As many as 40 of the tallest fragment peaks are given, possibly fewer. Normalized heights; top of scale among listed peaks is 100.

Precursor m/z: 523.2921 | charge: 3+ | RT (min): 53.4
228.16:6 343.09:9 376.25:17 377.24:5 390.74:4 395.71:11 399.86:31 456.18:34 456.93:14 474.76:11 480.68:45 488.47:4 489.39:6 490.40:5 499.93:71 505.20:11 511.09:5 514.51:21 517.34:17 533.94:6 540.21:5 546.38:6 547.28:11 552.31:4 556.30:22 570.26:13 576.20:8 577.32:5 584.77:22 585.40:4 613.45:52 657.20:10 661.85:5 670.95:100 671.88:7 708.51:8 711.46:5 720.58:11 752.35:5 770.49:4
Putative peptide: GAVDGGLSIPHSTK[TMT6plex] (confidence 99%)
Mods: a TMT 6/10/11-plex tag on K14
Formula: C65[13C]4H115N18[15N]O22
Calculated mass: 1566.8569 Da
From protein: Large ribosomal subunit protein uL18 (RPL5, P46777)
Organism: Homo sapiens
Neutral mass: 1566.854 Da
Marked peaks: y(1) 376.25, y(6)²⁺ 456.18, y(7)²⁺ 499.93, y(8)²⁺ 556.30, y(9)²⁺ 584.77, y(10)²⁺ 613.45, y(11)²⁺ 670.95, y(12)²⁺ 720.58, y(12)³⁺ 480.68, b(3) 228.16, b(4) 343.09, b(7) 570.26, b(8) 657.20, b(9) 770.49, b(7)-H2O 552.31, b(9)-H2O 752.35, y(5)²⁺ or b(5) 399.86, y(3)-NH3 or y(8)-H2O²⁺ 547.28, p-H2O³⁺ 517.34, y(1) M+1 377.24

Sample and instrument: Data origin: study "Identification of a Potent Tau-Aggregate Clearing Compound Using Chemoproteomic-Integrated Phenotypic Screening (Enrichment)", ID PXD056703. The biological source of the sample is Homo sapiens. Conditions of this sample: strain: SH-SY5Y; material: cell lysate; extract: streptavidin enrichment of probe-labelled proteins. Protease used: trypsin. MS2 spectra: CID, acquired on Orbitrap Fusion Lumos. Expect fragment mass errors of up to 0.5 m/z.